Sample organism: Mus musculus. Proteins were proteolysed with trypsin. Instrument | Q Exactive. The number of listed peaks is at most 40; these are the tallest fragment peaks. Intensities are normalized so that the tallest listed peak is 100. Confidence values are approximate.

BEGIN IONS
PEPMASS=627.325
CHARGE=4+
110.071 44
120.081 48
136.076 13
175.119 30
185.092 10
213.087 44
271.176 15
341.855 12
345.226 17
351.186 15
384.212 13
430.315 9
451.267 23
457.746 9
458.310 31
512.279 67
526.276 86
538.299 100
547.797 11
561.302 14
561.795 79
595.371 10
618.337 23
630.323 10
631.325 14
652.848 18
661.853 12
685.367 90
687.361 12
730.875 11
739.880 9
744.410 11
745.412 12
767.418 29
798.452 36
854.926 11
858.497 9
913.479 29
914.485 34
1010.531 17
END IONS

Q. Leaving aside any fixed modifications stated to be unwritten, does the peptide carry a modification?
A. Yes, an iTRAQ 4-plex tag on the N-terminus.

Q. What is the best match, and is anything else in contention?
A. [iTRAQ4plex]-SLLHGDFHALSSSPDLFSYIR
How sure: confident

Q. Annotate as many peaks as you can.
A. y4 (538.299) | y5 (685.367) | b8²⁺ (526.276) | b9²⁺ (561.795) | F immonium (120.081) | H immonium (110.071) | internal PD (213.087) | y6 (798.452) | b7 (914.485) | b3 (458.310) | y1 (175.119) | y7 (913.479) | b6 (767.418) | b10²⁺ (618.337) | y3 (451.267) | b11-H2O²⁺ (652.848) | y8 (1010.531) | b2 (345.226) | y2-NH3 (271.176) | b8³⁺ (351.186) | Y immonium (136.076) | b6²⁺ (384.212) | b11²⁺ (661.853) | b15²⁺ (854.926) | internal SP (185.092) | b4 (595.371) | b7²⁺ (457.746) | a3 (430.315) | b13-H2O²⁺ (739.880)